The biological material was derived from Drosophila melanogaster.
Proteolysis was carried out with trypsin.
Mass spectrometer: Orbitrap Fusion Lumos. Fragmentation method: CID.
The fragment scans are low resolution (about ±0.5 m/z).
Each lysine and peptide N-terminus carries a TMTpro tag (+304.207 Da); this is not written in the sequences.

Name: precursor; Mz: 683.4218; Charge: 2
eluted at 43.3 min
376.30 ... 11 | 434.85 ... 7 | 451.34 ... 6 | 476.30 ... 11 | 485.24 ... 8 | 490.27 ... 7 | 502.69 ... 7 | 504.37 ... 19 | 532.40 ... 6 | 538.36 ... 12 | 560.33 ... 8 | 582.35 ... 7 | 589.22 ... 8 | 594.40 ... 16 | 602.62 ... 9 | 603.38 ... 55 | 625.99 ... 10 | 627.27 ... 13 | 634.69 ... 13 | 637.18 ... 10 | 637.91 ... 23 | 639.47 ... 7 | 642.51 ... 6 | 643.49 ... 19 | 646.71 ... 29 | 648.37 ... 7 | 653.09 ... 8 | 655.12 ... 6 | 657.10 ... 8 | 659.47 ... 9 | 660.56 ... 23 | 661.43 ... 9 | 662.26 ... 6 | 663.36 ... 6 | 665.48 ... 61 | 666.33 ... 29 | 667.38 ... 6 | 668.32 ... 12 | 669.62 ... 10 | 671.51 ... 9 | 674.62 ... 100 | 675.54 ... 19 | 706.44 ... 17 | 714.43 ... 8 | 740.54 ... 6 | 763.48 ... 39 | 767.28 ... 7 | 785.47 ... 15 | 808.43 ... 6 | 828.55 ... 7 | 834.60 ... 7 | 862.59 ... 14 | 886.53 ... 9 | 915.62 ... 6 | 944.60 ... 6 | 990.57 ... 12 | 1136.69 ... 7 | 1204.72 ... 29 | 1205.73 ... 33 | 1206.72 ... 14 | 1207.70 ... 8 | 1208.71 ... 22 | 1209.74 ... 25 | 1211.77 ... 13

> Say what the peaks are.
451.34 y1, 538.36 y2, 706.44 y4, 763.48 y5, 862.59 y6, 990.57 y7, 376.30 b1, 504.37 b2, 603.38 b3, 828.55 b6, 915.62 b7, 642.51 b4-H2O, 740.54 b5-NH3, 476.30 a2, 674.62 precursor-H2O 2+

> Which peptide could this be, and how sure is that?
AQVGPASK, probability 98%

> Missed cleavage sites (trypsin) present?
Count: 0.